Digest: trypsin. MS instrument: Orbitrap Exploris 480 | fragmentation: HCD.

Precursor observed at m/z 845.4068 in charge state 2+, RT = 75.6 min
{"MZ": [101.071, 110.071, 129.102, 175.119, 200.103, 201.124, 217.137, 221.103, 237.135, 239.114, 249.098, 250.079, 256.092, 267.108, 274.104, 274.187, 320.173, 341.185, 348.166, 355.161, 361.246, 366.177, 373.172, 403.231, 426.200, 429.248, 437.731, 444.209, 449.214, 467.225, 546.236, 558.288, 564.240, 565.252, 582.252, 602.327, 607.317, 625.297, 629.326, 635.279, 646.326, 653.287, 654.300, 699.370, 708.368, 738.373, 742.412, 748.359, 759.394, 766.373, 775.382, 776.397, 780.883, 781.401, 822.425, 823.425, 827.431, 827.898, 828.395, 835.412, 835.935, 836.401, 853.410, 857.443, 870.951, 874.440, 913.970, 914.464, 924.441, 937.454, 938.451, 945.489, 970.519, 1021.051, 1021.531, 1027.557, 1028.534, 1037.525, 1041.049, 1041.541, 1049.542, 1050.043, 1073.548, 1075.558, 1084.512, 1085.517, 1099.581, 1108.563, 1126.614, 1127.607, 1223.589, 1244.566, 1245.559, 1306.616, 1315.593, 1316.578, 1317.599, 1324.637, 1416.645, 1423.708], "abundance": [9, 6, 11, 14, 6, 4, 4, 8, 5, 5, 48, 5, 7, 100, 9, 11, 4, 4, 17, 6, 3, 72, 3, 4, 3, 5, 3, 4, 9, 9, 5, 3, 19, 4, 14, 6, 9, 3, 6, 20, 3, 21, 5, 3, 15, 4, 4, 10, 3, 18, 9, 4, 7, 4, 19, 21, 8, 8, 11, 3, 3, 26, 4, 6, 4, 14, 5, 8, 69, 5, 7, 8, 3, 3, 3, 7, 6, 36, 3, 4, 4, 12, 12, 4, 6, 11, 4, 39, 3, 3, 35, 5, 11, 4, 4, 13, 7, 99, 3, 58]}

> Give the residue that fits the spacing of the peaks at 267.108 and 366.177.
Observed 99.069, residue mass 99.068, matched to valine (V).

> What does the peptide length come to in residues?
It has 15 residues.

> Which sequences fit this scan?
EHVTDAISETGFEVR (prob. 99%)

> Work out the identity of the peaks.
110.071 immonium H, 175.119 y1+, 201.124 internal-VT, 237.135 internal-HV, 239.114 a2+, 249.098 b2-H2O+, 267.108 b2+, 274.187 y2+, 348.166 b3-H2O+, 366.177 b3+, 403.231 y3+, 449.214 b4-H2O+, 467.225 b4+, 564.240 b5-H2O+, 582.252 b5+, 607.317 y5+, 625.297 a6+, 635.279 b6-H2O+, 653.287 b6+, 708.368 y6+, 738.373 a7+, 748.359 b7-H2O+, 766.373 b7+, 780.883 y14++, 836.401 precursor-H2O++, 853.410 b8+, 924.441 y8+, 1037.525 y9+, 1108.563 y10+, 1223.589 y11+, 1306.616 y12-H2O+, 1324.637 y12+, 1423.708 y13+

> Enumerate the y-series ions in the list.
y1, y2, y3, y5, y6, y8, y9, y10, y11, y12, y13 and y14.

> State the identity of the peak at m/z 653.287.
m/z 653.287 is b6+: the first 6 residues (EHVTDA), charge 1+.

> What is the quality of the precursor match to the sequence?
Using the theoretical m/z of 845.4076, one obtains an error of -0.9 ppm.